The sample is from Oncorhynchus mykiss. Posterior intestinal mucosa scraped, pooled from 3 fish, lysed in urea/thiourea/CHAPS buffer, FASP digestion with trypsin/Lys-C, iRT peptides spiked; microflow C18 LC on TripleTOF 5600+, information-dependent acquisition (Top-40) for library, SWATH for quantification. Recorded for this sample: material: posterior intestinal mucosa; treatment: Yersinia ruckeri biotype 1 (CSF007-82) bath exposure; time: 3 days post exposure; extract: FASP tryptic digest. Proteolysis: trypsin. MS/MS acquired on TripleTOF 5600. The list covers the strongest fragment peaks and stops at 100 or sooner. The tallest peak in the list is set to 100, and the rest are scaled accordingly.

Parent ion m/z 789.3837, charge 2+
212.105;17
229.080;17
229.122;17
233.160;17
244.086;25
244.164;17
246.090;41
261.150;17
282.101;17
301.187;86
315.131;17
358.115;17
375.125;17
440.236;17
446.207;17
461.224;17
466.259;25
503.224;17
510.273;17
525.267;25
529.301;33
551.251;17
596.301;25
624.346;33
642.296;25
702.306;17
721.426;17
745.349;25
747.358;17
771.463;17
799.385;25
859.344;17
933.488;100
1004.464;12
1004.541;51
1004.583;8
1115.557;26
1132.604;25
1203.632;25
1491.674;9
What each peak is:
m/z 466.259: y4+
m/z 721.426: y7+
m/z 933.488: y9+
m/z 1004.541: y10+
m/z 1132.604: y11+
m/z 1203.632: y12+
m/z 246.090: b2+
m/z 1115.557: y11-NH3+
m/z 315.131: int NEA
m/z 525.267: int PDGVVG
Ranked matches: {"MNEAQAPDGVVGVYK": "firm, 99%"}
PTMs: none
Elemental formula: C68H108N18O23S
Monoisotopic mass: 1576.7555 Da
Error: -1.7 ppm
Share of listed intensity explained: 36%
Backbone bonds with an ion: 7 of 14
Measured neutral mass: 1576.753 Da
Stretches of unproven order: M1-N2, P7-D8, G9-V11, G12-K15